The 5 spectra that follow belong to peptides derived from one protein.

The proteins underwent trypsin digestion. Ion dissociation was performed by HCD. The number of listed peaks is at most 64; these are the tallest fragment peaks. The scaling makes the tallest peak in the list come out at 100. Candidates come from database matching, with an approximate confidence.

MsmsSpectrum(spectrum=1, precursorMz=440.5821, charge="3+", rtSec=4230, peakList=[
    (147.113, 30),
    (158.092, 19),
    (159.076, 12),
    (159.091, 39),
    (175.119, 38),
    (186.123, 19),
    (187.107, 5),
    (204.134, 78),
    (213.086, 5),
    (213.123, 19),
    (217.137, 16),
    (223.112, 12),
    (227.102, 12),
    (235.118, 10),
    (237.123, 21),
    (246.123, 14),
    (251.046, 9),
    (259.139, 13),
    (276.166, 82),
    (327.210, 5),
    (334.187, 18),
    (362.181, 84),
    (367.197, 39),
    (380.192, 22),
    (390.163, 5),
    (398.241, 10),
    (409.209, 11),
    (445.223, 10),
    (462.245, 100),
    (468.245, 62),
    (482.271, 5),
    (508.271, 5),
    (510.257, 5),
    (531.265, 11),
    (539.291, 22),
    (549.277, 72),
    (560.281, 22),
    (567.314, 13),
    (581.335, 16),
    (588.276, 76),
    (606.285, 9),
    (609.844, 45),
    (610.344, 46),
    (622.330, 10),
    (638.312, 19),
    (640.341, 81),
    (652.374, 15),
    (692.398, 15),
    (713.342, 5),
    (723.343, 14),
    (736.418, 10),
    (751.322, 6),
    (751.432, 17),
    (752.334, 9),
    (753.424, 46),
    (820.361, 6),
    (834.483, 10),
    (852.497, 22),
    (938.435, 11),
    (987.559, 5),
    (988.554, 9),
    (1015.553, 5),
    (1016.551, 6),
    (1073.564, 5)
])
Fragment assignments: y1 (147.113); b2 (159.076); y2-H2O (186.123); y2-NH3 (187.107); y2 (204.134); y3 (367.197); y4 (468.245); IRPD internal (482.271); y5 (567.314); y10++ (581.335); y11++ (609.844); y11++ isotope (610.344); b6-H2O (622.330); b6 (640.341); b7 (753.424); b8-H2O (834.483); b8 (852.497)
Matches:
- TGIRPDLVTYGK: 0.99
Probable co-eluting peptide: ELHPEYSWTR, charge 3, m/z 439.88; its peaks: y1 (175.119); y2 (276.166); b3 (380.192); y3 (462.245); y4 (549.277); b5 (606.285); y7 (938.435)

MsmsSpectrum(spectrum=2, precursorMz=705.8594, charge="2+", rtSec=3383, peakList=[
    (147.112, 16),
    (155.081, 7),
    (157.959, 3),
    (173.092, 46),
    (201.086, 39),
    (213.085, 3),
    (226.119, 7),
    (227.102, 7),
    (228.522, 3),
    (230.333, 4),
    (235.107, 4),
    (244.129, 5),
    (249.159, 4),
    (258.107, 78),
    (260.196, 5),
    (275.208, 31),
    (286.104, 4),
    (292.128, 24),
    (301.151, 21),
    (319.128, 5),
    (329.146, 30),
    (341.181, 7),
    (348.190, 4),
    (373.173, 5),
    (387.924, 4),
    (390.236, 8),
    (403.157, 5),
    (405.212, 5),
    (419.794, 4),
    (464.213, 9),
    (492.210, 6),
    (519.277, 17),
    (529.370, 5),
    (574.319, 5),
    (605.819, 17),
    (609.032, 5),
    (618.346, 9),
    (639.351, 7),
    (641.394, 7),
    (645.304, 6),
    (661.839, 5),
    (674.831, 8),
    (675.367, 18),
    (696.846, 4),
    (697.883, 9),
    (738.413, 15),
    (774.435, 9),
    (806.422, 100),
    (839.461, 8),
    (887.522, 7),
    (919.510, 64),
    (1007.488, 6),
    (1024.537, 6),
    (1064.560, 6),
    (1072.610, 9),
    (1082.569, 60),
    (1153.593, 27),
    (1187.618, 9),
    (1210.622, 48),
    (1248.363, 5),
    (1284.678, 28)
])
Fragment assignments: y1 (147.112); a2 (173.092); b2 (201.086); AY internal (235.107); DK internal (244.129); b3 (258.107); y2 (275.208); GAY internal (292.128); a4 (301.151); b4 (329.146); AYL internal (348.190); EDK internal (373.173); y3 (390.236); GAYL internal (405.212); a5 (464.213); b5 (492.210); y4 (519.277); y11++ (605.819); y5 (618.346); y12-NH3++ (661.839); precursor-H2O++ (696.846); y7 (806.422); y8 (919.510); y9-H2O (1064.560); y9 (1082.569); y10 (1153.593); y11 (1210.622)
Matches:
- AEGAYLTSVEDKK: 0.99

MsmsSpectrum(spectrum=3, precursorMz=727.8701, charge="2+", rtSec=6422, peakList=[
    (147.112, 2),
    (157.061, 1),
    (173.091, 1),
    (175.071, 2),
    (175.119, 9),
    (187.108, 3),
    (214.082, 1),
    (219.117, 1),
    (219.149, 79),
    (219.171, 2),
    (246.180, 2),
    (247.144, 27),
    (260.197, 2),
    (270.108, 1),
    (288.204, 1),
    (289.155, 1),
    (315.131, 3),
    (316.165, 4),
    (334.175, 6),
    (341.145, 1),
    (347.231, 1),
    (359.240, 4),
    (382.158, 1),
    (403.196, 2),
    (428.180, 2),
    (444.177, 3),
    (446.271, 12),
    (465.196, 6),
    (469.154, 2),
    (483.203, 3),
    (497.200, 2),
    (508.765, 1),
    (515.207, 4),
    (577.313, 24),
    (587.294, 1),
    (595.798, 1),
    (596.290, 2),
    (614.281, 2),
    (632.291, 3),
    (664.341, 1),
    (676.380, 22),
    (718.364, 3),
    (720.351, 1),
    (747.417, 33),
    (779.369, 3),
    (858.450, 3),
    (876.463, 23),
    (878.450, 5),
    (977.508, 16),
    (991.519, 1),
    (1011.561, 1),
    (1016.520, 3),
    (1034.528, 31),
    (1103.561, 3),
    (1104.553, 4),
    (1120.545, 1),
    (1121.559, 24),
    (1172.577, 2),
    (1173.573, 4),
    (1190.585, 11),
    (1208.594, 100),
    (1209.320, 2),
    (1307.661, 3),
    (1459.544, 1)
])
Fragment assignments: SS-H2O internal (157.061); SS internal (175.071); y1 (175.119); VS internal (187.108); a2 (219.149); b2 (247.144); y2 (288.204); b3-H2O (316.165); b3 (334.175); y3 (359.240); b4-H2O (403.196); y4 (446.271); y10-H2O++ (508.765); y5 (577.313); y12-H2O++ (595.798); y12-NH3++ (596.290); y6 (676.380); y7 (747.417); y8-H2O (858.450); y8 (876.463); y9 (977.508); y10-H2O (1016.520); y10 (1034.528); y11-H2O (1103.561); y11 (1121.559); y12-H2O (1190.585); y12 (1208.594); y13 (1307.661)
Matches:
- FVSSGTEAVMSALR: 0.99

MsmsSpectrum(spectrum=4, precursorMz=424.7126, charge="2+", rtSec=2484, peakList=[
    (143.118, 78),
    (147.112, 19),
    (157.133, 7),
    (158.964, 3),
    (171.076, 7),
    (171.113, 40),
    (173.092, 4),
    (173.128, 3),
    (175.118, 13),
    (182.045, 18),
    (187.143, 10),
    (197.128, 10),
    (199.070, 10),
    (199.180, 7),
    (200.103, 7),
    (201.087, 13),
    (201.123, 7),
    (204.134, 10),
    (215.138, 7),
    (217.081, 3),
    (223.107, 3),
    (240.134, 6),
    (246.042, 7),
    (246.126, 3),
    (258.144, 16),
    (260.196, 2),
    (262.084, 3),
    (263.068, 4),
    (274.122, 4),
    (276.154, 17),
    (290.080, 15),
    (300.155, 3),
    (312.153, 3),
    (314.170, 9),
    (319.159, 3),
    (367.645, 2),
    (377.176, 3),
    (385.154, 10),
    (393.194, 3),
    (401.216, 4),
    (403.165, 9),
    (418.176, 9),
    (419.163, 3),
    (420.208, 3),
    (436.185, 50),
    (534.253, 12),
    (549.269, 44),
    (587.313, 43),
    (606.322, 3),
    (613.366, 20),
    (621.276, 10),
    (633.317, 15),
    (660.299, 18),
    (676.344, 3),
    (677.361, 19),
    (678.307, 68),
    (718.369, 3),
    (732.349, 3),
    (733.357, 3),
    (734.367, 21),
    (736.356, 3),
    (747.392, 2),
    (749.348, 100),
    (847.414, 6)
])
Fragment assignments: a2 (143.118); y1 (147.112); b2 (171.113); AE-CO internal (173.092); AE internal (201.087); LC(+57.02)-CO internal (246.126); y2-H2O (258.144); C(+57.02)E-CO internal (262.084); LC(+57.02) internal (274.122); y2 (276.154); C(+57.02)E internal (290.080); b3 (300.155); AEL internal (314.170); ELC(+57.02)-H2O internal (385.154); ELC(+57.02) internal (403.165); y3-H2O (418.176); y3 (436.185); y4 (549.269); y5-H2O (660.299); y5 (678.307); y6 (749.348)
Matches:
- VAELC(+57.02)EK: 0.99

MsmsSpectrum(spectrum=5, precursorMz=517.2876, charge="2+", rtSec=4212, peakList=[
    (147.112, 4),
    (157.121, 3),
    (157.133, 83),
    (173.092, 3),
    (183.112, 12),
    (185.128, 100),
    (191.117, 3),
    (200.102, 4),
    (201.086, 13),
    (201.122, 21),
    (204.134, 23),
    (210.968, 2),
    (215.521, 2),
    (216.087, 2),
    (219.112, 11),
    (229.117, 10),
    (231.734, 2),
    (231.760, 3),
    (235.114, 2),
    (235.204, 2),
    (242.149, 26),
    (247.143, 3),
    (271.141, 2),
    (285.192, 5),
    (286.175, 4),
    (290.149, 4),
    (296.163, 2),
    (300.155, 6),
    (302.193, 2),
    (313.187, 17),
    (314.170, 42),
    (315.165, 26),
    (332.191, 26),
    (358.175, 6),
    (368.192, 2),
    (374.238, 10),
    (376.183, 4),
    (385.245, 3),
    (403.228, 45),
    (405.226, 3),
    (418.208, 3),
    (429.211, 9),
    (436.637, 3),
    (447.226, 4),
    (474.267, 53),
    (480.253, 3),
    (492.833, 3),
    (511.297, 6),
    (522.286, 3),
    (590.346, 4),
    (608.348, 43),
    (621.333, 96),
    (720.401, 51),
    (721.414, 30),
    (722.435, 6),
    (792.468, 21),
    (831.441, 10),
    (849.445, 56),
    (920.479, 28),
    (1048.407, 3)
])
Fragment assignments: y1 (147.112); a2 (157.133); AE-CO internal (173.092); b2 (185.128); FA-CO internal (191.117); AQ internal (200.102); AE internal (201.086); EV-CO internal (201.122); y2 (204.134); FA internal (219.112); EV internal (229.117); VF internal (247.143); AAQ internal (271.141); a3 (286.175); FAA internal (290.149); b3-H2O (296.163); AEV internal (300.155); b3 (314.170); y3-NH3 (315.165); y3 (332.191); EVF-H2O internal (358.175); EVF internal (376.183); y4 (403.228); FAAQ internal (418.208); AEVF internal (447.226); y5 (474.267); y6 (621.333); y7 (720.401); y8-H2O (831.441); y8 (849.445); y9 (920.479)
Matches:
- LAEVFAAQGK: 0.99
Probable co-eluting peptide: GAIALPHGLGK, charge 2, m/z 517.31; its peaks: b3 (242.149); b4 (313.187); y4 (374.238); y5 (511.297); y6 (608.348); y8 (792.468)

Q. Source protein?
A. Glutamate-1-semialdehyde 2,1-aminomutase (hemL, Q6MHT9, Bdellovibrio bacteriovorus).

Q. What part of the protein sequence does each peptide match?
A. AEGAYLTSVEDKK (41-53), FVSSGTEAVMSALR (113-126), LAEVFAAQGK (189-198), VAELCEK (225-231), TGIRPDLVTYGK (256-267).

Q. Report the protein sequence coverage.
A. 13% coverage, from 56 of 426 residues.